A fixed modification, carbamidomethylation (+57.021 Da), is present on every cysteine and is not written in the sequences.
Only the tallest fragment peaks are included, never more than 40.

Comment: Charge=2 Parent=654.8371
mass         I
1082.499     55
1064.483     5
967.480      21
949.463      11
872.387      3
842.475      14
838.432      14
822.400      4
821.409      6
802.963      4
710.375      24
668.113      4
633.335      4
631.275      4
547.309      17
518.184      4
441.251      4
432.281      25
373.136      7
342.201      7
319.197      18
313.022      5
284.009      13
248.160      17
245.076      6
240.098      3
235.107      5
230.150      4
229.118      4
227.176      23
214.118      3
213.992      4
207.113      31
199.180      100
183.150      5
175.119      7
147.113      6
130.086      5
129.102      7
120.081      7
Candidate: LLDEQYDLATK
Estimated confidence: confident
Alternatives: none
Modified residues: none
Chemical formula: C58H93N13O21
Protein: Golgi phosphoprotein 3 (GOLPH3, Q9H4A6)
Organism: Homo sapiens
Neutral mass: 1307.660 Da
Order not shown by the fragments: none
Explained peaks: 199.180 -> a2+ | 1082.499 -> y9+ | 432.281 -> y4+ | 710.375 -> y6+ | 227.176 -> b2+ | 967.480 -> y8+ | 319.197 -> y3+ | 248.160 -> y2+ | 547.309 -> y5+ | 838.432 -> y7+ | 949.463 -> y8-H2O+ | 373.136 -> internal DEQ | 129.102 -> y1-H2O+ | 342.201 -> b3+ | 245.076 -> internal DE | 821.409 -> y7-NH3+ | 147.113 -> y1+ | 1064.483 -> y9-H2O+ | 130.086 -> y1-NH3+ | 229.118 -> internal LD | 230.150 -> y2-H2O+

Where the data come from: In terms of species, the sample is from Homo sapiens. The spectra were recorded with HCD fragmentation.